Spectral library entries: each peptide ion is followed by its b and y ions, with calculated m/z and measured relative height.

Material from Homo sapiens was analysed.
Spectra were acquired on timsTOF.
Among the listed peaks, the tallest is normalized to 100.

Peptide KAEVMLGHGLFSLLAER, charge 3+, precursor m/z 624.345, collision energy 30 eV
428.25 38 b4
462.24 46 b9^2
488.28 45 y4
518.78 70 b10^2
571.82 56 y10^2
592.32 95 b11^2
635.83 81 b12^2
656.87 41 y12^2
672.37 60 b6
688.40 69 y6
692.38 44 b13^2
722.39 49 y13^2
729.40 27 b7
771.93 100 y14^2
835.47 88 y7
836.45 52 y15^2
866.46 15 b8
871.97 30 y16^2
948.55 45 y8
1005.57 98 y9
1036.56 29 b10

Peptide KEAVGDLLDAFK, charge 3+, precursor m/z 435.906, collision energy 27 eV
294.18 35 y2
297.17 4 y5^2
365.22 19 y3
411.22 17 y7^2
480.25 100 y4
485.27 9 b5
593.33 87 y5
600.30 46 b6
706.41 4 y6
713.38 22 b7
821.44 18 y7

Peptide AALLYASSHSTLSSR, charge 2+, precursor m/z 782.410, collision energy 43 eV
256.17 97 b3
262.15 94 y2
349.18 94 y3
369.25 12 b4
532.31 47 b5
563.31 80 y5
650.35 51 y6
787.41 22 y7
874.44 68 y8
914.47 43 b9
961.47 70 y9
1001.51 66 b10
1032.51 82 y10
1195.57 34 y11
1308.65 100 y12